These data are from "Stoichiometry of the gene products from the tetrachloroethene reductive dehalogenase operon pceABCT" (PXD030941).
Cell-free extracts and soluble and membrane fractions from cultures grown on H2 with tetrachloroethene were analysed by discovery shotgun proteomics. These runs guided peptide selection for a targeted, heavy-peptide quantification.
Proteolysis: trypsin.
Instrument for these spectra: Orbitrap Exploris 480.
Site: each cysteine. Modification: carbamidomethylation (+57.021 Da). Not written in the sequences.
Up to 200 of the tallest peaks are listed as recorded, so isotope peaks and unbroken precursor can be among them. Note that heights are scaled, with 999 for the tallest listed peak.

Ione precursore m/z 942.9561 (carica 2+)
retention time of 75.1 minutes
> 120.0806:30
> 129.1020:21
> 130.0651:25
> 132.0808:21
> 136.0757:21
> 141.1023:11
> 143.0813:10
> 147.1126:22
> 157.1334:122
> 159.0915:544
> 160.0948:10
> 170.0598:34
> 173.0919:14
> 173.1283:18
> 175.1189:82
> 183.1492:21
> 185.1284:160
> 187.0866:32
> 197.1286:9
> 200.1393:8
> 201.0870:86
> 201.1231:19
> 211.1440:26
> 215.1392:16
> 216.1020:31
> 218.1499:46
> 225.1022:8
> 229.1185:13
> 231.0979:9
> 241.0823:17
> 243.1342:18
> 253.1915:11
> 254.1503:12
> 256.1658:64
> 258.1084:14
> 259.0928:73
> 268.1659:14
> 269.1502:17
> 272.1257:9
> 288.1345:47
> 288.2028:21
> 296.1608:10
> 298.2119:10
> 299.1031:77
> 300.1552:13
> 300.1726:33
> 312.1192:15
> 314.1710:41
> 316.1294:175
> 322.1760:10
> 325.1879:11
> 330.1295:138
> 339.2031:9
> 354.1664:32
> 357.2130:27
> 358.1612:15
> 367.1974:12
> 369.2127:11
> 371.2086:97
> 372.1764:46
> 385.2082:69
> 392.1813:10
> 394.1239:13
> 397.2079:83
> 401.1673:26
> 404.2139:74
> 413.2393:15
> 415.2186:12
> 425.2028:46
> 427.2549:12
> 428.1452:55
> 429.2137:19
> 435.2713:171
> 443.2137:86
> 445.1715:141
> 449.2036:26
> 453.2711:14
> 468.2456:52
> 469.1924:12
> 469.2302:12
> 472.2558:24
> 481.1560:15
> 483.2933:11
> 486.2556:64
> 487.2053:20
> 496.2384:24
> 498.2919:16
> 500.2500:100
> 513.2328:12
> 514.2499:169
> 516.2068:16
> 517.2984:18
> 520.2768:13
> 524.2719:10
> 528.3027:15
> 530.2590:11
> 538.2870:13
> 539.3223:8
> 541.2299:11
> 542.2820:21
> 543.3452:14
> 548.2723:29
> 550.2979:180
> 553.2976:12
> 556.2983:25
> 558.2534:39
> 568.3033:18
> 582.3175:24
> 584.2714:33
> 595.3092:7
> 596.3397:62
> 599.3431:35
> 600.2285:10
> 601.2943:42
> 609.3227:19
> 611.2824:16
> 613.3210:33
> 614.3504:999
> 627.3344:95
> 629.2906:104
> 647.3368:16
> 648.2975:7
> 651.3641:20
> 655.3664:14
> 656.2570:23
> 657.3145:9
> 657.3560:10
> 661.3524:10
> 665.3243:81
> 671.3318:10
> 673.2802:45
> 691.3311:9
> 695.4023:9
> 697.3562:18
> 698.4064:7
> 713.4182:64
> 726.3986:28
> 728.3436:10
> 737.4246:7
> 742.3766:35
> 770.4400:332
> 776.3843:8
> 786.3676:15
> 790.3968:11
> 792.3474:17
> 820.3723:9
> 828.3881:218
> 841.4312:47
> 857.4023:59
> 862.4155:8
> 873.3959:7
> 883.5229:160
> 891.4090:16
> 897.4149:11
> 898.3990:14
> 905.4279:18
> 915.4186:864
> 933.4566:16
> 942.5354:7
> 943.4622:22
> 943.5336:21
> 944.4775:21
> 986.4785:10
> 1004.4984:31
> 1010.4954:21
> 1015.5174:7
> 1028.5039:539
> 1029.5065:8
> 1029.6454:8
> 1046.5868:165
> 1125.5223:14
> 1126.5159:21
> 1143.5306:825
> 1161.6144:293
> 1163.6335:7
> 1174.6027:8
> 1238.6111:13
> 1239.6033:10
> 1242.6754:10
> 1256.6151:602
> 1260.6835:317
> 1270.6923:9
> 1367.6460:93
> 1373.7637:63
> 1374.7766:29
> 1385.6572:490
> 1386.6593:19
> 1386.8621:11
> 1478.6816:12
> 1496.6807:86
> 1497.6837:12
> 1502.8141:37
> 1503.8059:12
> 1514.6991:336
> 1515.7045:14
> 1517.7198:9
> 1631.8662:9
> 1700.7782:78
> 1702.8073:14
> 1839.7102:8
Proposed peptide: ALWEELDISYDDFIR
Assignment confidence: 99%
Modifications: none
Elemental formula: C87H125N19O28
Precursor mass error: +1.9 ppm
Matched intensity: 56%
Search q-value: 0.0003
Observed mass: 1883.898 Da
Residues whose order the peaks leave open: A1-L2
Interpreted peaks: 175.1189 = y1; 288.2028 = y2; 435.2713 = y3; 550.2979 = y4; 665.3243 = y5; 828.3881 = y6; 915.4186 = y7; 1028.5039 = y8; 1143.5306 = y9; 1256.6151 = y10; 1385.6572 = y11; 1514.6991 = y12; 1700.7782 = y13; 185.1284 = b2; 371.2086 = b3; 500.2500 = b4; 629.2906 = b5; 742.3766 = b6; 857.4023 = b7; 648.2975 = y5-NH3; 897.4149 = y7-H2O; 898.3990 = y7-NH3; 449.2036 = y7-H2O++; 1010.4954 = y8-H2O; 1125.5223 = y9-H2O; 1238.6111 = y10-H2O; 1367.6460 = y11-H2O; 1496.6807 = y12-H2O; 611.2824 = b5-H2O; 157.1334 = a2; 472.2558 = a4; 601.2943 = a5; 173.1283 = IS-CO internal; 201.1231 = IS internal; 215.1392 = EL-CO internal; 229.1185 = LD internal; 231.0979 = EE-CO internal; 241.0823 = EE-H2O internal; 243.1342 = EL internal; 259.0928 = EE internal; 288.1345 = WE-CO internal; 300.1726 = LW internal; 316.1294 = WE internal; 354.1664 = EEL-H2O internal; 358.1612 = ELD internal; 372.1764 = EEL internal; 394.1239 = YDD internal; 429.2137 = LWE internal; 445.1715 = WEE internal; 481.1560 = SYDD internal; 487.2053 = EELD internal; 558.2534 = LWEE internal; 120.0806 = imm(F); 136.0757 = imm(Y); 159.0915 = imm(W); 160.0948 = imm(W) M+1; 1029.5065 = y8 M+1; 1386.6593 = y11 M+1; 1497.6837 = y12-H2O M+1; 1515.7045 = y12 M+1